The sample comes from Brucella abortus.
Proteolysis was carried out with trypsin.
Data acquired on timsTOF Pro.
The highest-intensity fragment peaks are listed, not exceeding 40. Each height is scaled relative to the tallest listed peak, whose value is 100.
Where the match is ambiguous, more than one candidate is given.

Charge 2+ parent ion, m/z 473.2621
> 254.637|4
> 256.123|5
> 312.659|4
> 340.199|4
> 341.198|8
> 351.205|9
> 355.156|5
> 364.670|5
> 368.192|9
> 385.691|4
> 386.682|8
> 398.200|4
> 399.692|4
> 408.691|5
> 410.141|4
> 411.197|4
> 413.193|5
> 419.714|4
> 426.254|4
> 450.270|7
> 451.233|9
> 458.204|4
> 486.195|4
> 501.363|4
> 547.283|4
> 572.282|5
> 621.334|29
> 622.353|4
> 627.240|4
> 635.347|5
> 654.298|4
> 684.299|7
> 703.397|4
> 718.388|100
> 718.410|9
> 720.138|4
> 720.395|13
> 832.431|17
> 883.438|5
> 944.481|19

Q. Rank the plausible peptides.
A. INPGNVGFK
Probability: 99%

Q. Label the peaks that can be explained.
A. 351.205: y3, 368.192: int(PGNV), 450.270: y4, 547.283: y5-17, 572.282: int(PGNVGF), 621.334: y6, 718.388: y7, 832.431: y8

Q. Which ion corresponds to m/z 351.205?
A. m/z 351.205 = y3; the last 3 residues (GFK), charge 1+.

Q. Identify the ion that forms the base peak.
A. The signal at m/z 718.388 is annotated y7: the last 7 residues (PGNVGFK), charge 1+.

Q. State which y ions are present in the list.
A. y3, y4, y6, y7 and y8.

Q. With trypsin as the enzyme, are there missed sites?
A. Zero.